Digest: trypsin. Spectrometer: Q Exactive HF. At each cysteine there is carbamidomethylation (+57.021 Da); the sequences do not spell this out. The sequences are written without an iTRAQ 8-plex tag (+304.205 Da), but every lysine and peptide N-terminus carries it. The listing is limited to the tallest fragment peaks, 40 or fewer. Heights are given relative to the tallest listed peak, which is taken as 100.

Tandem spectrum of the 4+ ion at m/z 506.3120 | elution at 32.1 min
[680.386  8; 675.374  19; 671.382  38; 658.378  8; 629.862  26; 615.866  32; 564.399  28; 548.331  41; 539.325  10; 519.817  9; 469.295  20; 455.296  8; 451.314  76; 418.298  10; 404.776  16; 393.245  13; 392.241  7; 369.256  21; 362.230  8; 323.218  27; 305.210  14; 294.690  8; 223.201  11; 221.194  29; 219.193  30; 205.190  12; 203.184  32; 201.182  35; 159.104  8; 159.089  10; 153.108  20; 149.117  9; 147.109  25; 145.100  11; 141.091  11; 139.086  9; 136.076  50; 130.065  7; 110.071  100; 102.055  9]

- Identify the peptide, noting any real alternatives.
  KAETGYTVLK (prob. 99%)

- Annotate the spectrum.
  451.314 is y1; 136.076 is imm Y; 548.331 is b5++; 671.382 is b7-H2O++; 564.399 is y2; 629.862 is b6++; 369.256 is b1++; 469.295 is b3++; 404.776 is b2++; 305.210 is cleaved tag; 539.325 is b5-H2O++; 102.055 is imm E; 519.817 is b4++; 680.386 is b7++

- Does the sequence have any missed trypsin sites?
  The number of missed sites is 1: after K1.

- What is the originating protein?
  Vascular cell adhesion protein 1 (LOC102175177, A0A452E1G6), residues 639 to 648; it is shared, with other genes numbering 1.

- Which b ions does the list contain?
  b1, b2, b3, b4, b5, b6 and b7.